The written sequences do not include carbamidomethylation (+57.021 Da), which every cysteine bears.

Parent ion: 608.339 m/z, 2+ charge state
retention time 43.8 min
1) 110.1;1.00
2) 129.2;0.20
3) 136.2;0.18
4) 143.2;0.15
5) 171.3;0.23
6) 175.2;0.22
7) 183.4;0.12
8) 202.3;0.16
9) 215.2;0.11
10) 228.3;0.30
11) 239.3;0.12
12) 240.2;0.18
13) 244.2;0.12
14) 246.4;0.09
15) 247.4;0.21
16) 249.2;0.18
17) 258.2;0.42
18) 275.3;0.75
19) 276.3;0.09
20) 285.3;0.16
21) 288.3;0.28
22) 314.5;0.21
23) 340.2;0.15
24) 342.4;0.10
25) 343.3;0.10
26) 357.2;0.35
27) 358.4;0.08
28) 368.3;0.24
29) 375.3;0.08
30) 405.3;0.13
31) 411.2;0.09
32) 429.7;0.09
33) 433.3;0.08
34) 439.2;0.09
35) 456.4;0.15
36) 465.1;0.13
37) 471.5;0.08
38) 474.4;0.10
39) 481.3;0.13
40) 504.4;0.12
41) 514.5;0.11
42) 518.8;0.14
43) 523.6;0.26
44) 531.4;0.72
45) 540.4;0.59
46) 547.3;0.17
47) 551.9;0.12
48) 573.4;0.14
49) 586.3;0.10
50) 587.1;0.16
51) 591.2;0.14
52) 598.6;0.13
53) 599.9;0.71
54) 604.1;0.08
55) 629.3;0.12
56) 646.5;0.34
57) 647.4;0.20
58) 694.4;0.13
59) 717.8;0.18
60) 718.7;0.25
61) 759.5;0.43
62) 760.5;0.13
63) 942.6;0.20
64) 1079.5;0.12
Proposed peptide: LGDAASTKPSIR
ID confidence: 0.95
Competing matches: nothing close
Mods: none; Calculated mass: 1214.6619 Da; Source protein: Coiled-coil domain-containing protein 85C (Ccdc85c, E9Q6B2); Position in protein: 397-408; Species: Mus musculus; Order not shown by the fragments: D3-A4, A5-P9
Assigned peaks: a3 258.2, b4 357.2, y2 288.3, y10 2+ 523.6, b2 171.3, y1 175.2, a2 143.2, y11 2+ 551.9, y3 375.3, b4 isotope 358.4

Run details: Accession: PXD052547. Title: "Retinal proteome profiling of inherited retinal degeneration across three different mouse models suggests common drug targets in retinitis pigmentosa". The sample is from Mus musculus. Experimental condition: material: retina; genotype: RhoP23H/WT heterozygous; health: retinitis pigmentosa model (autosomal dominant). Protein cleavage by trypsin. These are HCD spectra acquired on Orbitrap Fusion Lumos. Low-resolution MS/MS; allow 0.5 m/z on fragment masses.